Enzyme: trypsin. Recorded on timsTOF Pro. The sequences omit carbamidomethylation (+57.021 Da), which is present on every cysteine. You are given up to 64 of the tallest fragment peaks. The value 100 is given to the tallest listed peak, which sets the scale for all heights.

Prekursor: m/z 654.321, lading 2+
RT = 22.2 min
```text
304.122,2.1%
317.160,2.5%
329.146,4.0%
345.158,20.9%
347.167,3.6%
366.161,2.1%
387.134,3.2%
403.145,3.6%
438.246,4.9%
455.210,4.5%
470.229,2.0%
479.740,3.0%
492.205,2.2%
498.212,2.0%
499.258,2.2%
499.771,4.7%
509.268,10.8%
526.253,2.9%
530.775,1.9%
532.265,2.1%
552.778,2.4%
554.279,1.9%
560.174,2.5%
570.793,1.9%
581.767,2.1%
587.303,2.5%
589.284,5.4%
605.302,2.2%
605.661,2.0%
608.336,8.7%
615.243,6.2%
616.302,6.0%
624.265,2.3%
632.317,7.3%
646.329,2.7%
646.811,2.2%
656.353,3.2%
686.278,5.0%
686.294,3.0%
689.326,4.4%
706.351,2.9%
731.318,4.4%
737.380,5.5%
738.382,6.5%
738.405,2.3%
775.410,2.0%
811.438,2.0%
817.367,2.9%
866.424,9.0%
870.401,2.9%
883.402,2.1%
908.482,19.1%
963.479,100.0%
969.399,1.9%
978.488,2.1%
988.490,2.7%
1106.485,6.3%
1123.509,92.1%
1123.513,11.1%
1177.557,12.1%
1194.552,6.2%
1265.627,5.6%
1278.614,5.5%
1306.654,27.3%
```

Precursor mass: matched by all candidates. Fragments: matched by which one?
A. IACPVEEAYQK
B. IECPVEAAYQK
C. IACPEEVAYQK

C. b and y ions matched in the spectrum: 7 for A, 3 for B and 9 for C.

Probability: 99%
Peaks accounted for:
y8	963.479
y9	1123.509
b3	345.158
y4	509.268
y7	866.424
y5	608.336
y9-NH3	1106.485
y10	1194.552
y6	737.380
internal PEEV	455.210
internal CPE	387.134
internal PEEVA	526.253
b8	870.401
a3	317.160